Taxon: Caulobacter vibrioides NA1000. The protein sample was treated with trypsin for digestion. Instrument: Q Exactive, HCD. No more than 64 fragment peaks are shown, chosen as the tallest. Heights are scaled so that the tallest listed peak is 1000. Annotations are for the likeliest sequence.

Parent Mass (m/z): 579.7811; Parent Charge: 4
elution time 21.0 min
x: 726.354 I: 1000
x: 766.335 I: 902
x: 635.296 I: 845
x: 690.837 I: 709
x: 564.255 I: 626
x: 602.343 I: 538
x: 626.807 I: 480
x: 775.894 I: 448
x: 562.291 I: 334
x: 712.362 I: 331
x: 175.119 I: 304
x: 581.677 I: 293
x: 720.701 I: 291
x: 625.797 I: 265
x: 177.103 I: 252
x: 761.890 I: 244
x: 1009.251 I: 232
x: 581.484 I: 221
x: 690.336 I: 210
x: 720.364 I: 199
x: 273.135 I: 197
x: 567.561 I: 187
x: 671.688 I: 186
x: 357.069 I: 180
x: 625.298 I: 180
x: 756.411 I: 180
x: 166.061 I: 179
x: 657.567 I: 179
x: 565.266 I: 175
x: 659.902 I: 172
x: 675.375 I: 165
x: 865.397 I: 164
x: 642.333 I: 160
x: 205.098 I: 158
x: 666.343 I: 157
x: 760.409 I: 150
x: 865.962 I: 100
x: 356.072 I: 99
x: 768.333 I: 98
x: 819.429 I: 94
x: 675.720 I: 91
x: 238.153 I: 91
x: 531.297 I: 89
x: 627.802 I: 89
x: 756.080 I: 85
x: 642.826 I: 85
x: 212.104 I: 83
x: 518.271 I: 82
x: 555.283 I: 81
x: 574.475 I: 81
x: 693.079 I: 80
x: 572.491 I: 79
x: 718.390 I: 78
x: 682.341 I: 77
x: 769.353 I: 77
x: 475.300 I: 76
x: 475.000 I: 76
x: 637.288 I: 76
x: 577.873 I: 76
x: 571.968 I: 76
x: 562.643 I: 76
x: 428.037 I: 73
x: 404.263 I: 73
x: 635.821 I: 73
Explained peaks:
175.119 → y1
518.271 → b4
562.291 → b10++
564.255 → y5
626.807 → b11++
635.296 → y6
690.837 → b12++
726.354 → b13++
766.335 → y7
775.894 → b14++
819.429 → b6-H2O
865.397 → y8
Best hit: RVFDRYGTGAEQAVMAGNSMR (90%)
Mods: none
Chemical formula: C96H154N32O31S2
Theoretical neutral mass: 2315.0899 Da
Precursor error: +2.3 ppm
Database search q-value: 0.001
Source protein: HAD superfamily hydrolase (CCNA_02908, A0A0H3CAA1)
Position in protein: 159-179
Neutral mass: 2315.095 Da